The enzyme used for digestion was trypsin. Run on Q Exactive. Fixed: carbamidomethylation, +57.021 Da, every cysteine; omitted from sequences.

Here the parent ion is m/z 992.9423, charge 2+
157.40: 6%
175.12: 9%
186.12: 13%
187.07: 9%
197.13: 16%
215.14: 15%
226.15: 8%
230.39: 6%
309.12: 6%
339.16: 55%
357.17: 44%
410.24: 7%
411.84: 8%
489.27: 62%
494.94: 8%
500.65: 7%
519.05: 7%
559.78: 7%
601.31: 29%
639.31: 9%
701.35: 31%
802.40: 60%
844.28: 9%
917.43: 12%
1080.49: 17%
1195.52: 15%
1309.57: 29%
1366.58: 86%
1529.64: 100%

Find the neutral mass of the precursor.
Applying (m/z − 1.00728) × 2 yields 1983.870 Da.

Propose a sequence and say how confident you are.
EINVYGNDYDTPDGTGVR (confidence 0.90)

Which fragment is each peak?
175.12  y1
215.14  a2
339.16  b3-H2O
357.17  b3
489.27  y5
701.35  y7
802.40  y8
917.43  y9
1080.49  y10
1195.52  y11
1309.57  y12
1366.58  y13
1529.64  y14

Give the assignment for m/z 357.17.
Peak at m/z 357.17, assigned b3: the first 3 residues (EIN), charge 1+.